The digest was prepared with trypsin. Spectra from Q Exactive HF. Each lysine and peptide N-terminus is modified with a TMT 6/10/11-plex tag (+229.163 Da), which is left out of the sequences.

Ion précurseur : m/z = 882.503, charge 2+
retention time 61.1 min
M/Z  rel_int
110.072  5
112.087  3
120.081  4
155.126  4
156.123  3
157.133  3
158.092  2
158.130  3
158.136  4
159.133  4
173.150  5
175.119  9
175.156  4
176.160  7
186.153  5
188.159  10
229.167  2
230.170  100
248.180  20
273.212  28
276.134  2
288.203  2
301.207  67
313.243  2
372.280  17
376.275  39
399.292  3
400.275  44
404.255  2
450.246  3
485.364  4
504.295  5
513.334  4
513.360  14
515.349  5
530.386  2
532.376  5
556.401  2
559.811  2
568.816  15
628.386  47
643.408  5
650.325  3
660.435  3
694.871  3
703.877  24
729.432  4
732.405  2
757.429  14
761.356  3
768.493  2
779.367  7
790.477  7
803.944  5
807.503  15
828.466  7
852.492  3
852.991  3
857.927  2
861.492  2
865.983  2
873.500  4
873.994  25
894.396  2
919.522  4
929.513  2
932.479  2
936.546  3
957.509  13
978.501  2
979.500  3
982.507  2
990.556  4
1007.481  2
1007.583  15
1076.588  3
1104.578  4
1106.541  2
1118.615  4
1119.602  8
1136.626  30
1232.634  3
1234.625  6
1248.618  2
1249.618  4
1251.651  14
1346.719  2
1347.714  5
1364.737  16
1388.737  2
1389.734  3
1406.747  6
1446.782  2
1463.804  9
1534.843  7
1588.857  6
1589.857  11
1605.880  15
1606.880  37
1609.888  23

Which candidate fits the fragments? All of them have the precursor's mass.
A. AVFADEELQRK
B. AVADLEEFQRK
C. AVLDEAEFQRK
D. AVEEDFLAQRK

C

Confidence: 0.99
What each peak is: y1 = 376.275, y2 = 532.376, y3 = 660.435, y4 = 807.503, y5 = 936.546, y6 = 1007.583, y6++ = 504.295, y7 = 1136.626, y7++ = 568.816, y8 = 1251.651, y9 = 1364.737, y10 = 1463.804, y10++ = 732.405, b1 = 301.207, b2 = 400.275, b3 = 513.360, b4 = 628.386, b5 = 757.429, b6 = 828.466, b7 = 957.509, b8 = 1104.578, b9 = 1232.634, b10 = 1388.737, b10++ = 694.871, y2-NH3 = 515.349, y3-NH3 = 643.408, y4-NH3 = 790.477, y5-NH3 = 919.522, y6-NH3 = 990.556, y7-H2O = 1118.615, y7-NH3 = 1119.602, y7-H2O++ = 559.811, y8-NH3 = 1234.625, y9-H2O = 1346.719, y9-NH3 = 1347.714, y10-NH3 = 1446.782, a1 = 273.212, a2 = 372.280, a3 = 485.364, a5 = 729.432, a7 = 929.513, a8 = 1076.588, p-H2O++ = 873.500, p-NH3++ = 873.994, FQ internal = 276.134, immonium R-NH3 = 112.087, immonium F = 120.081, cleaved tag = 230.170, b10 iso1 = 1389.734